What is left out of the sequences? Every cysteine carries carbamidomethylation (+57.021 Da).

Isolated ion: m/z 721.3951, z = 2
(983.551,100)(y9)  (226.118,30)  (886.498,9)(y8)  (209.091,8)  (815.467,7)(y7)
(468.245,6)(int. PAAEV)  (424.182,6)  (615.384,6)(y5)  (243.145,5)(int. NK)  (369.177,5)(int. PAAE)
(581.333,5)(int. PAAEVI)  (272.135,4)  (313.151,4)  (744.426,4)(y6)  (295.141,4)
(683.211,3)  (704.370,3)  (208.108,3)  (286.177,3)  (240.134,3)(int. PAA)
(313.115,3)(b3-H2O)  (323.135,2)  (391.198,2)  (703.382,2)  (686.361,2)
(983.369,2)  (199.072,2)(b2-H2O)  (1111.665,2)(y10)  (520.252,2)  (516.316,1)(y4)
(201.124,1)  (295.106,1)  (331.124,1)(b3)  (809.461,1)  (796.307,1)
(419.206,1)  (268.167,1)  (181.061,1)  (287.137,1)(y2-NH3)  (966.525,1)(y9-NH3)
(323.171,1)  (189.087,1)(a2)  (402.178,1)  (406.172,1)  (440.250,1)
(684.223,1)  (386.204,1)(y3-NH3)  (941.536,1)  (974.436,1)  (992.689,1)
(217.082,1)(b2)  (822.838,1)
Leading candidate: ESNKPAAEVIVER
P(correct): 90%
PTMs: none | Elemental formula: C61H104N18O22 | Error: +12.7 ppm | Share of listed intensity explained: 63% | Bond coverage: 8 of 12 | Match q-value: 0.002 | From protein: Dynein intermediate-chain-like protein (LMXM_24_0280, E9AWL7) | Measured neutral mass: 1440.776 Da | Order not fixed by the main ion series: E1-S2, I10-R13

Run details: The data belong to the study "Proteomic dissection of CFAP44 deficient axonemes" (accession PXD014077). Sampled organism(s): Leishmania mexicana MHOM/GT/2001/U1103. Sample details: strain: MHOM/GT/2001/U1103 Cas9 T7; material: flagellar skeletons (axonemes) of promastigotes; genotype: parental (Cas9 T7); extract: detergent- and salt-insoluble flagellar skeleton fraction. Protein cleavage by trypsin. Spectra were acquired by HCD fragmentation; the instrument was Q Exactive.